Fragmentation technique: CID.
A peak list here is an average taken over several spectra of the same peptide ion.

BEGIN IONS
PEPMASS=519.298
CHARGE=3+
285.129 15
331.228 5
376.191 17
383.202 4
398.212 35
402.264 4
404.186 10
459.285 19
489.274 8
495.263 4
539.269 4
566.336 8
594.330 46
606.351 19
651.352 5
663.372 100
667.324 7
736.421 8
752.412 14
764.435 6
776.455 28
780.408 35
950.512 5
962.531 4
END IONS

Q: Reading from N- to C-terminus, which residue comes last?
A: K (lysine).

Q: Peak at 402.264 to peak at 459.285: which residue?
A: Measured gap 57.021 versus residue mass 57.021: a match to glycine (G).

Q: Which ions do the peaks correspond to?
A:
| m/z | ion |
|---|---|
| 331.228 | y3 +AIK |
| 402.264 | y4 +A |
| 459.285 | y5 +G |
| 606.351 | y6 +F |
| 663.372 | y7 +G |
| 776.455 | y8 +L |
| 962.531 | y9 +W |
| 285.129 | b2 +FH |
| 398.212 | b3 +L |
| 495.263 | b4 +P |
| 594.330 | b5 +V |
| 780.408 | b6 +W |
| 950.512 | b8 +LG |
| 566.336 | a5 |
| 752.412 | a6 |
| 383.202 | internal-PVW |

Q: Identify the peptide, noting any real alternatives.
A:
- FHLPVWLGFGAAIK 99%

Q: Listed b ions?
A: b2, b3, b4, b5, b6 and b8.